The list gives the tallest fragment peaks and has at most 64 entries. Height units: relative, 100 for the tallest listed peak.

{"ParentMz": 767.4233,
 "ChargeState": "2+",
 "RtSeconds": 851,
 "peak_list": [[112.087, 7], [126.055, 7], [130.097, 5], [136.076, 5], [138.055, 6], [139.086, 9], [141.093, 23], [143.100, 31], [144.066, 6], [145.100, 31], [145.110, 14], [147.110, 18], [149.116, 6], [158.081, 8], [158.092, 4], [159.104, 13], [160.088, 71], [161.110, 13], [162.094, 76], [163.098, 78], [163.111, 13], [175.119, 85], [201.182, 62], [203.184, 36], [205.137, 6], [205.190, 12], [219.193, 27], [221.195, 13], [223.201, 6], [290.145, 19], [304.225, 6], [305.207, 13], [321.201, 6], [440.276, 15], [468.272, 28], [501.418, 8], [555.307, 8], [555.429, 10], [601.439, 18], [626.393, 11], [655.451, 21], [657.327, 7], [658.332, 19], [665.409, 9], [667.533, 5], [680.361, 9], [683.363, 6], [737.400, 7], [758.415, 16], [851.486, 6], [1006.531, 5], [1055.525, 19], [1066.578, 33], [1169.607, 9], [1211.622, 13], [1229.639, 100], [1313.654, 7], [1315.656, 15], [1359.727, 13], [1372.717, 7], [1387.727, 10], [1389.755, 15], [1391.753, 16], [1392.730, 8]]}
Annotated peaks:
175.119,y1 +R
290.145,y2 +D
851.486,y4 +K(+304.21)E
1066.578,y6 +SQ
468.272,b1 +(+304.21)-Y
555.307,b2 +S
683.363,b3 +Q
1359.727,b6 +K(+304.21)ED
680.361,b6(2+)
158.092,y1-NH3
440.276,a1
758.415,parent-H2O(2+)
112.087,imm. R-NH3
136.076,imm. Y
Candidate sequences:
- (+304.21)-YSQK(+304.21)EDR: high, 98%
Modifications: an iTRAQ 8-plex tag on the N-terminus and an iTRAQ 8-plex tag on K4
Monoisotopic mass: 1532.8408 Da
Error: -5.7 ppm
Explained intensity: 21%
Cleavages seen: 5 of 6
Protein: Tropomyosin alpha-1 chain (TPM1, P09493)
Position in protein: 214-220
Measured neutral mass: 1532.832 Da
Order not fixed by the main ion series: K4-E5

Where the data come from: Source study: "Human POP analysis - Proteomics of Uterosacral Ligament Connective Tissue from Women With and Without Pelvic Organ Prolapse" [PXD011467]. Material from Homo sapiens was analysed. Conditions of this sample: material: uterosacral ligament connective tissue. Digested with trypsin. Note that the instrument was Q Exactive.